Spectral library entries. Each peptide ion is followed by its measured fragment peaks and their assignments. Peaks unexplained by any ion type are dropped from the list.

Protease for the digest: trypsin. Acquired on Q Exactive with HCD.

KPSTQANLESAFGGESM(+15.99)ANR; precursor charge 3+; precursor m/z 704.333
(175.119 224)[y1]  (289.162 75)[y2]  (360.199 112)[y3]
(420.733 79)[b8++]  (485.253 100)[b9++]  (492.714 164)[y9++]
(507.234 96)[y4]  (519.766 105)[b10-H2O++]  (528.772 80)[b10++]
(530.271 116)[y5-CH4SO]  (542.291 56)[b5]  (555.286 105)[b11-H2O++]
(594.265 300)[y5]  (659.313 67)[y6-CH4SO]  (686.330 124)[b14-NH3++]
(723.310 96)[y6]  (727.373 253)[b7]  (773.354 432)[y8-CH4SO]
(780.329 416)[y7]  (837.352 999)[y8]  (920.422 203)[y9-CH4SO]
(969.505 142)[b9]  (984.420 443)[y9]  (1038.525 70)[b10-H2O]
(1055.458 87)[y10]  (1056.532 108)[b10]  (1078.494 90)[y11-CH4SO]
(1109.566 75)[b11-H2O]  (1127.570 372)[b11]  (1142.487 148)[y11]
P(correct): 99%

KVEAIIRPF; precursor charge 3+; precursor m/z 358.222
(84.045 17)[immonium E-H2O]  (84.081 336)[immonium K-NH3]  (86.097 999)[immonium L/I]
(101.108 23)[a1]  (102.055 11)[immonium E]  (112.087 15)[immonium R-NH3]
(120.081 44)[immonium F]  (157.134 17)[internal-AI-CO]  (185.129 12)[internal-AI]
(200.176 13)[a2]  (201.123 35)[internal-VE-CO]  (210.160 13)[b2-H2O]
(211.144 26)[b2-NH3]  (228.170 25)[b2]  (229.119 15)[internal-VE]
(254.163 30)[internal-RP]  (263.139 114)[y2]  (266.665 30)[y4++]
(270.193 92)[internal-IR]  (300.155 26)[internal-VEA]  (339.203 16)[b3-H2O]
(400.255 55)[a4]  (402.214 15)[y3-NH3]  (410.240 28)[b4-H2O]
(411.224 31)[b4-NH3]  (419.240 179)[y3]  (428.250 278)[b4]
(513.340 27)[a5]  (532.324 591)[y4]  (541.335 48)[b5]
(645.407 29)[y5]
P(correct): 99%

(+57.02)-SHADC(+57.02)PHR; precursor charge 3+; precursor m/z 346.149
(110.072 645)[immonium H]  (112.087 84)[immonium R-NH3]  (117.066 507)[a1]
(133.043 505)[immonium C(cam)]  (156.593 100)[y2++]  (158.093 21)[y1-NH3]
(159.077 93)[internal-AD-CO]  (175.119 634)[y1]  (181.109 56)[internal-HA-CO]
(187.072 87)[internal-AD]  (205.119 297)[y3++]  (207.125 31)[internal-PH-CO]
(209.104 279)[internal-HA]  (235.119 29)[internal-PH]  (254.126 102)[a2]
(264.109 98)[b2-H2O]  (276.065 51)[internal-DC(+57.02)]  (276.621 223)[y4-NH3++]
(282.120 264)[b2]  (285.134 481)[y4++]  (298.133 877)[y7+++]
(312.178 484)[y2]  (324.130 77)[internal-HAD]  (340.146 137)[precursor-H2O+++]
(340.477 198)[precursor-NH3+++]  (342.647 150)[y5++]  (353.157 70)[b3]
(369.158 71)[y6-H2O++]  (378.166 513)[y6++]  (391.222 24)[y3-H2O]
(392.201 28)[y3-NH3]  (409.231 999)[y3]  (440.189 58)[a4]
(446.695 366)[y7++]  (468.184 253)[b4]  (569.262 272)[y4]
(628.215 53)[b5]  (684.287 126)[y5]  (755.323 134)[y6]
P(correct): 90%